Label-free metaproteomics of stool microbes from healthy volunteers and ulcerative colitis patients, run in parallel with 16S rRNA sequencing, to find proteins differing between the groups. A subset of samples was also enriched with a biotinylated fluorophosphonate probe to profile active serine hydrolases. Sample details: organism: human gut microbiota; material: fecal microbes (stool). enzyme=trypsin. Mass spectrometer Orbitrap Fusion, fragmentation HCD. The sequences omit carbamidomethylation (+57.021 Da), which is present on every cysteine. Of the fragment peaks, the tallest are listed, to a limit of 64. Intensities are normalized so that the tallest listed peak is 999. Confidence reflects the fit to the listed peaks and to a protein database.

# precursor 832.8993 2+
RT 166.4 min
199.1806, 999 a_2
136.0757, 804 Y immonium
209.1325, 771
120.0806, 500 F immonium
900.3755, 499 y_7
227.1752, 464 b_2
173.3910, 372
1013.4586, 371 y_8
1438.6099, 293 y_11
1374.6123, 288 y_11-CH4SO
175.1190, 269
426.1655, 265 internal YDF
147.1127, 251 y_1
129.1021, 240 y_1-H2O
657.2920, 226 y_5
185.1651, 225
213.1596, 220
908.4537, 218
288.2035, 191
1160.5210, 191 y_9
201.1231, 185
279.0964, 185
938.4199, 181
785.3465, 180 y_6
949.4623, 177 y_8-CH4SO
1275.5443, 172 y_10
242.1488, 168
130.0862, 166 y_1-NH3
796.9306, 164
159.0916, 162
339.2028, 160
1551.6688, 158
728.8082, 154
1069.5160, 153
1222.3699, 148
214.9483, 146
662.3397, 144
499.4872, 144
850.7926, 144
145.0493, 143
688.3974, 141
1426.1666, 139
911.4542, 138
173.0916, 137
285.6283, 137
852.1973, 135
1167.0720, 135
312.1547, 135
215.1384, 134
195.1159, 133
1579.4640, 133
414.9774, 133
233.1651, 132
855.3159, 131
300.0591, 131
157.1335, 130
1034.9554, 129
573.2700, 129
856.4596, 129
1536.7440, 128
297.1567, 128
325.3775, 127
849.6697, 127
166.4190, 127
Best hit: ILYDFLDQSEM[Oxidation]FK
Probability: 99%
Elemental formula: C77H113N15O24S; Monoisotopic mass: 1663.7804 Da; Precursor mass error: +2.2 ppm; Intensity explained: 43%; Stretches of unproven order: S9-F12